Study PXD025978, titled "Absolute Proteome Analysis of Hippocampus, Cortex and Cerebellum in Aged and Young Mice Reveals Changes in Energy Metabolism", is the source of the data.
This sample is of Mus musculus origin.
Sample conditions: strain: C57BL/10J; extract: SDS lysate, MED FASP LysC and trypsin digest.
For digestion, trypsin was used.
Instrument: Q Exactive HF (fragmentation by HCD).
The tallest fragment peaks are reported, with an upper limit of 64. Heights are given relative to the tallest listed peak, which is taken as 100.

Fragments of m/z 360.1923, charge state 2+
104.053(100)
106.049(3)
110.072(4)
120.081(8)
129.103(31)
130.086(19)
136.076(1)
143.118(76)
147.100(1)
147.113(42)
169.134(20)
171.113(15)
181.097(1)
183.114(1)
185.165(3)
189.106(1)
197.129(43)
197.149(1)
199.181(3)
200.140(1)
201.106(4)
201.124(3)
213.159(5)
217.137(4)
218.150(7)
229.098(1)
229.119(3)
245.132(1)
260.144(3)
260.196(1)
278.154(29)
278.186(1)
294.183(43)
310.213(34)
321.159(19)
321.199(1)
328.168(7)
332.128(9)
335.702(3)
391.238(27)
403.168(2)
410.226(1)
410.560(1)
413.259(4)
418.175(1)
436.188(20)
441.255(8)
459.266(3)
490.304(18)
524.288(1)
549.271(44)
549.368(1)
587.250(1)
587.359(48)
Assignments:
* 147.113 = y1
* 218.150 = y2
* 321.159 = y3
* 436.188 = y4
* 549.271 = y5
* 171.113 = b2
* 129.103 = y1-H2O
* 130.086 = y1-NH3
* 200.140 = y2-H2O
* 201.124 = y2-NH3
* 418.175 = y4-H2O
* 143.118 = a2
* 332.128 = internal LDC
* 403.168 = internal LDCA
Rank 1: GLLDCAK, 0.98
Mods: none | Chemical formula: C30H54N8O10S | Error: +2.3 ppm | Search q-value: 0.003 | Protein's organism: Mus musculus | Stretches of unproven order: G1-L2